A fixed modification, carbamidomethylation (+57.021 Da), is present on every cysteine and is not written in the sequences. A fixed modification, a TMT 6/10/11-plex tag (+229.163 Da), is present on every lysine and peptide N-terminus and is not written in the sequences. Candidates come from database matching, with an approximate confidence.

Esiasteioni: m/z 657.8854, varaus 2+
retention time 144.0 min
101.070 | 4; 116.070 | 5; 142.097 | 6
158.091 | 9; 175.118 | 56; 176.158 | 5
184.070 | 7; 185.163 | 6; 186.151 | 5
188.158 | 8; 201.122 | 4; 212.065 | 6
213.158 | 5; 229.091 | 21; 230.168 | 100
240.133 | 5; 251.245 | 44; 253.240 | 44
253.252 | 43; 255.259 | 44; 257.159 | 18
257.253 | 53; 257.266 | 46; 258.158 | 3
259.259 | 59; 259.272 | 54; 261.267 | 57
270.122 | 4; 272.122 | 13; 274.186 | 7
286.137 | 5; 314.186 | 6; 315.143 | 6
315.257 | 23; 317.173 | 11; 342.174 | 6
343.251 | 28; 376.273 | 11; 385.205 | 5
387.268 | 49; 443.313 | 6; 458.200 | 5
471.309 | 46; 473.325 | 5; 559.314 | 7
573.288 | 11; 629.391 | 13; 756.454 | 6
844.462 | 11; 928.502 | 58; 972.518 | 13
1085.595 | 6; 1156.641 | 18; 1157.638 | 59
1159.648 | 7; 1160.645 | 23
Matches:
1) LQWVGDIVR, probability 99%
Chemical formula: C58[13C]4H100N15[15N]O15 | Calculated monoisotopic mass: 1313.7659 Da | Explained intensity: 41% | From protein: CD109 antigen (MGAL_10B009140, A0A8B6GYA0) | Position in protein: 373-381 | Observed mass: 1313.756 Da | Order taken from the database: W3-V4, G5-D6
Matched peaks: 230.168 [whole tag], 928.502 [b6], 175.118 [y1], 387.268 [y3], 471.309 [b2], 343.251 [b1], 315.257 [a1], 257.159 [y2-NH3], 272.122 [int VGD], 972.518 [y8], 629.391 [a3], 844.462 [y7], 158.091 [y1-NH3], 559.314 [y5], 274.186 [y2], 443.313 [a2], 756.454 [b4], 458.200 [int WVGD], 286.137 [int GDI], 385.205 [int VGDI], 101.070 [imm. Q]

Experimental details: Taxon: Mytilus galloprovincialis. Sample details: material: oocytes; multiplexed conditions: seawater control, DMSO 1.5 M, ethylene glycol 1.5 M, each cryoprotectant with flash freezing or monitored slow freezing; fraction: 7. The digestion used trypsin. Instrument: LTQ Orbitrap Elite.